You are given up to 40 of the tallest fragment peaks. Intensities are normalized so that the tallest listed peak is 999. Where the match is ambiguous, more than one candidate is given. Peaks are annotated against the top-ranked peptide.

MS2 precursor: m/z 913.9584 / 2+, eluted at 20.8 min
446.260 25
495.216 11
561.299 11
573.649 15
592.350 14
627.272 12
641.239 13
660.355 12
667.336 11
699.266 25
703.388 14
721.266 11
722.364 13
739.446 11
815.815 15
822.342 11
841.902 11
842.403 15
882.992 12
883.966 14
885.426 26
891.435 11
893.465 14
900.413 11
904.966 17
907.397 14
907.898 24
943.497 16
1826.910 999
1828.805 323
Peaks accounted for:
446.260: y4
561.299: y5 +D
660.355: y6 +V
885.426: b9
904.966: precursor-H2O++
1826.910: precursor
Best candidate: RPGTPASAM[Oxidation]PGQVDEAVK, 60%; none of these, 40%
Precursor neutral mass: 1825.902 Da

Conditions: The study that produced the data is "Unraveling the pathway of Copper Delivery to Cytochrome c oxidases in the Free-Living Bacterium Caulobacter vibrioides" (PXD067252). The sample derives from Caulobacter vibrioides NA1000. Sample conditions: strain: NA1000; material: whole cells. Peptides were produced with trypsin as the protease. Data were collected on timsTOF Pro.